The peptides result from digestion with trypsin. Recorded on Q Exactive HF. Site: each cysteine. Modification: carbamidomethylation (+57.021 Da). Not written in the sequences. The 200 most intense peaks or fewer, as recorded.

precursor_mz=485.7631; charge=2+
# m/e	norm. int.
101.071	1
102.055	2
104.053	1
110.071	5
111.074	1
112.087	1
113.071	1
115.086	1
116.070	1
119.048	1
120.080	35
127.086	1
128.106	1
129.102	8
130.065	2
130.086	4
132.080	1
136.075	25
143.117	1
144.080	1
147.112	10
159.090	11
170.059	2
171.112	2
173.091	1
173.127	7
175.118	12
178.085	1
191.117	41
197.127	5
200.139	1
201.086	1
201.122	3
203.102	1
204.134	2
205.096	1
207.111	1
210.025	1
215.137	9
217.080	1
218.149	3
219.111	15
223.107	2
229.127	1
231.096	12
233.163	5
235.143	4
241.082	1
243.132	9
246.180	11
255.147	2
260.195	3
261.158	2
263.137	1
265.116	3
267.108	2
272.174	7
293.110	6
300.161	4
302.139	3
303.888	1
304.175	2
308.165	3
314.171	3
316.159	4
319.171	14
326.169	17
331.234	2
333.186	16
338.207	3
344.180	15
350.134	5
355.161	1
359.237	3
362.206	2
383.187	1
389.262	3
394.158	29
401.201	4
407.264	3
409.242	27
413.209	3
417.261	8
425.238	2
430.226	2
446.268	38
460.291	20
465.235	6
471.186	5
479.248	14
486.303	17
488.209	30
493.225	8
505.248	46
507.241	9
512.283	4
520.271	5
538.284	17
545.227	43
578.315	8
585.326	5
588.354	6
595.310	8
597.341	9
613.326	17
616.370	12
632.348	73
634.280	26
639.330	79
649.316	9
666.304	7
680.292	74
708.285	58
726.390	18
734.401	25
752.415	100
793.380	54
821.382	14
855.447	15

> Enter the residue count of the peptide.
Number of residues: 8.

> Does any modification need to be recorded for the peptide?
No, nothing to report.

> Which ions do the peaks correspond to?
y(1)+ +K (147.112), y(2)+ +V (246.180), y(3)+ +Y (409.242), y(4)+ +E (538.284), y(5)+ +T (639.330), y(6)+ +L (752.415), b(2)+ +AF (219.111), y(1)-H2O+ (129.102), y(1)-NH3+ (130.086), y(4)-H2O+ (520.271), y(6)-H2O+ (734.401), a(2)+ (191.117), internal LTE-H2O (326.169), internal LTE (344.180), internal FLT (362.206), internal TEY (394.158), internal TEYV (493.225), internal LTEY (507.241), immonium E (102.055), immonium F (120.080), immonium Y (136.075)

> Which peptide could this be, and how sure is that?
AFLTEYVK, secure, 99%

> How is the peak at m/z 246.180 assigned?
That's y(2)+ at m/z 246.180, in other words the last 2 residues (VK), charge 1+.